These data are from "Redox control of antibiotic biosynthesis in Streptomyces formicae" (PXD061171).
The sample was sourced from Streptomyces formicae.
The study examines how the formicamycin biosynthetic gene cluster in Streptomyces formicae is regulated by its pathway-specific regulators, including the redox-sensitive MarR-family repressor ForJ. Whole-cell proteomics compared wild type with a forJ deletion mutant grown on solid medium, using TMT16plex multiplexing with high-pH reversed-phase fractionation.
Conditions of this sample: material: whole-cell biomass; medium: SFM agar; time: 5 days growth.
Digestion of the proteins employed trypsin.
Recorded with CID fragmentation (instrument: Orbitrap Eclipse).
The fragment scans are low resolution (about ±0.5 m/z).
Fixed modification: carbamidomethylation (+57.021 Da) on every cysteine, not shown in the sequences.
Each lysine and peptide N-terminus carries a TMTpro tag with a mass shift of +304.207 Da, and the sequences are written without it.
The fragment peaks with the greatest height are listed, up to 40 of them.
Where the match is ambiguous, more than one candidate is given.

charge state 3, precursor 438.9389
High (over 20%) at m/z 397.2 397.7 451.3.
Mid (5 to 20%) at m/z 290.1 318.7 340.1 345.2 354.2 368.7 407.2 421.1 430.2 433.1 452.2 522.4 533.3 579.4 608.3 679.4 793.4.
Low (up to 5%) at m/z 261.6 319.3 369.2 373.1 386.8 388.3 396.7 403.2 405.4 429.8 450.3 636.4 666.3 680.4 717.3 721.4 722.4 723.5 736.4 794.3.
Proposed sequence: GFVAGGAK
Match probability: 99%
Runners-up: none
Calculated mass: 1313.7953 Da
Explained intensity: 72%
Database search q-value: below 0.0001
Protein: Alpha-glucosides-binding periplasmic protein AglE (KY5_3136, A0A291Q9P4)
Location: 275-282
Measured neutral mass: 1313.795 Da
Order not fixed by the main ion series: G1-V3
Peak identities: 451.3: y1 | 522.4: y2 | 261.6: y2++ | 579.4: y3 | 636.4: y4 | 318.7: y4++ | 354.2: y5++ | 608.3: b3 | 679.4: b4 | 340.1: b4++ | 736.4: b5 | 368.7: b5++ | 793.4: b6 | 397.2: b6++ | 388.3: b6-H2O++ | 452.2: y1 13C | 680.4: b4 13C | 794.3: b6 13C